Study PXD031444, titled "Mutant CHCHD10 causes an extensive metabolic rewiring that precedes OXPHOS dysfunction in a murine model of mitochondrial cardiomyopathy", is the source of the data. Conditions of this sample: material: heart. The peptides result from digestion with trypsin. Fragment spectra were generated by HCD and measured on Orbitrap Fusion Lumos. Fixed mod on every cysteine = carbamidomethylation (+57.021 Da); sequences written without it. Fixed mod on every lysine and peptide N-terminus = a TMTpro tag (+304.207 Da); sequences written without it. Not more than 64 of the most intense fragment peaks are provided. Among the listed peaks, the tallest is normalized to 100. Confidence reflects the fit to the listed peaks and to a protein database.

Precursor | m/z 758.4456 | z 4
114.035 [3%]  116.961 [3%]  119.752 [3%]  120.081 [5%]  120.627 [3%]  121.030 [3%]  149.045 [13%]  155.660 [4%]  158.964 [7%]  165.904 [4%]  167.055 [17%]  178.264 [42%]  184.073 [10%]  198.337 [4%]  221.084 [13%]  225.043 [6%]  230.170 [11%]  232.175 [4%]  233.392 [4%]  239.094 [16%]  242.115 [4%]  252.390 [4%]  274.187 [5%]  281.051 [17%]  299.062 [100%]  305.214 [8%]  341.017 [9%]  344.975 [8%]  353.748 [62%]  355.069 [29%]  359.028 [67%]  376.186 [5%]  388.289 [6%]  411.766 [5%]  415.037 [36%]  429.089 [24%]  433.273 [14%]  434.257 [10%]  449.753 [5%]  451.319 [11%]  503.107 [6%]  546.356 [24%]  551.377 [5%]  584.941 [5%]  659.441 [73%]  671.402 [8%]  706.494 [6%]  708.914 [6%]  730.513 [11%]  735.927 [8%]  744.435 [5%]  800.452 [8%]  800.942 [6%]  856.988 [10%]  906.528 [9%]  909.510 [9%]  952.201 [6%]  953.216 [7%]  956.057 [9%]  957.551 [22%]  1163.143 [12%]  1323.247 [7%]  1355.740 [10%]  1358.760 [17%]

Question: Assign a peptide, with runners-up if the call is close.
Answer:
1) ESQFLKEELVVAVEDVRK 0.99

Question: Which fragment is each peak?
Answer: y1 at 451.319; y3 at 706.494; y3(2+) at 353.748; b1 at 434.257; b5 at 909.510; b6(2+) at 671.402; b7(2+) at 735.927; b8(2+) at 800.452; b9(2+) at 856.988; b10(2+) at 906.528; b11(2+) at 956.057; b15(2+) at 1163.143; imm. F at 120.081; tag ion at 305.214

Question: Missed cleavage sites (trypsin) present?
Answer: 2 altogether: after K6 and R17.

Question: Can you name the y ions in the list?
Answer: y1 and y3.